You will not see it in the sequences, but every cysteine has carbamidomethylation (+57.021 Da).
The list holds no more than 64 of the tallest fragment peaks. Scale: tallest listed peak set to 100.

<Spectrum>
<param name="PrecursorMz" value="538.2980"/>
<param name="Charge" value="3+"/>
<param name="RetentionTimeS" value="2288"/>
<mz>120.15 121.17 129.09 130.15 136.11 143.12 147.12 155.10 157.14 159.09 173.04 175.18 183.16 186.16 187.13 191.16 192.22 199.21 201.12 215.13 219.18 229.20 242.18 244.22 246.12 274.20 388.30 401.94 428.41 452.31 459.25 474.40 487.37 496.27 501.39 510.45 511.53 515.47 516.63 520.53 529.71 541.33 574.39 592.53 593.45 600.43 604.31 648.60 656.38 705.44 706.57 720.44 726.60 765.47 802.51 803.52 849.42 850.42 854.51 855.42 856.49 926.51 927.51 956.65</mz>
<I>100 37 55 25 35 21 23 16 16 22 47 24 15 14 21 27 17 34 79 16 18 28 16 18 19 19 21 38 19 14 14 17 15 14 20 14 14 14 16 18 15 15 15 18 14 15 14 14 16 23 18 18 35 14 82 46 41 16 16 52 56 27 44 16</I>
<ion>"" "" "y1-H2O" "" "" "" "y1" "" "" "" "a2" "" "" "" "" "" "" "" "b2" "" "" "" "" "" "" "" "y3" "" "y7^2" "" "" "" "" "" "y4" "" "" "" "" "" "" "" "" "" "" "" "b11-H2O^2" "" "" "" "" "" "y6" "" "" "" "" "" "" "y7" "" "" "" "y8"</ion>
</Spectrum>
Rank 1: AEEVDLTEPQLIKK (firm)
Modifications: none | Chemical formula: C71H121N17O25 | Monoisotopic mass: 1611.8720 Da | Share of listed intensity explained: 23% | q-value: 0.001 | Protein: MACPF domain-containing protein (A0A913WPF2) | Location: 10-23 | Species: Exaiptasia diaphana | Observed mass: 1611.872 Da | Order taken from the database: A1-E2, E3-L6, P9-Q10, I12-K13

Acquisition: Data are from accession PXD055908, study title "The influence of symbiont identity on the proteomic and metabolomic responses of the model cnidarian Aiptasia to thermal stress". The sample is from Exaiptasia diaphana. Host fraction separated from symbionts by centrifugation, freeze-dried; proteins from metabolite-extraction pellet by filter-aided prep (SDC, reduction, alkylation, trypsin), C18 desalting; nanoLC C18 gradient, Orbitrap Fusion Lumos DDA top-20 HCD, ion-trap MS2. Conditions of this sample: material: host tissue fraction (symbionts removed). Protease for the digest: trypsin. Recorded with HCD fragmentation (instrument: Orbitrap Fusion Lumos). MS2 resolution: low (0.5 m/z tolerance).